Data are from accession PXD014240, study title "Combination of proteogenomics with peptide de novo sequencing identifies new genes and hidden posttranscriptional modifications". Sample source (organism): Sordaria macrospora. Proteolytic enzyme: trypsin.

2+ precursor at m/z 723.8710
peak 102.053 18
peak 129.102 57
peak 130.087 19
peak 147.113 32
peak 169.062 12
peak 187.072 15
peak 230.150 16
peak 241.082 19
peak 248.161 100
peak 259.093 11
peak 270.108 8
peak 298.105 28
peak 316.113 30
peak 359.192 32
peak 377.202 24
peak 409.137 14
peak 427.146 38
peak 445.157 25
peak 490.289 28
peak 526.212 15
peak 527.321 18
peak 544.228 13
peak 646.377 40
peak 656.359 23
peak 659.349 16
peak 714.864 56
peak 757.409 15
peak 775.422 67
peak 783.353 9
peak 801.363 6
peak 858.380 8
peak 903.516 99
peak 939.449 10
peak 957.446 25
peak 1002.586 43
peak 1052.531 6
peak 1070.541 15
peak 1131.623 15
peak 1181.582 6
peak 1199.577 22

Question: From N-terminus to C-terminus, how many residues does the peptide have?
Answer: Number of residues: 13.

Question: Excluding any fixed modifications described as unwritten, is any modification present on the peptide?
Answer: No reportable modification.

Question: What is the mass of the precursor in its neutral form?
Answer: It is 1445.727 Da, since (m/z − 1.00728) × 2 gives that value.

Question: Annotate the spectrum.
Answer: 147.11 -> y1 +K; 248.16 -> y2 +T; 377.20 -> y3 +E; 490.29 -> y4 +I; 646.38 -> y6 +GV; 775.42 -> y7 +E; 903.52 -> y8 +K; 1002.59 -> y9 +V; 1131.62 -> y10 +E; 659.35 -> y12^2+ +GE; 187.07 -> b2 +EG; 316.11 -> b3 +E; 445.16 -> b4 +E; 544.23 -> b5 +V; 801.36 -> b7 +KE; 858.38 -> b8 +G; 957.45 -> b9 +V; 1070.54 -> b10 +I; 1199.58 -> b11 +E; 129.10 -> y1-H2O; 130.09 -> y1-NH3; 230.15 -> y2-H2O; 359.19 -> y3-H2O; 757.41 -> y7-H2O; 169.06 -> b2-H2O; 298.11 -> b3-H2O; 427.15 -> b4-H2O; 526.21 -> b5-H2O; 783.35 -> b7-H2O; 939.45 -> b9-H2O; 1052.53 -> b10-H2O; 1181.58 -> b11-H2O; 102.05 -> a1; 714.86 -> precursor-H2O^2+; 241.08 -> int(EE-H2O); 259.09 -> int(EE)

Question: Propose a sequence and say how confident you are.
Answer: EGEEVKEGVIETK
P(correct): 0.99
Other contenders: none

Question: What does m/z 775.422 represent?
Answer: m/z 775.422 is identified as y7, representing the last 7 residues (EGVIETK), charge 1+.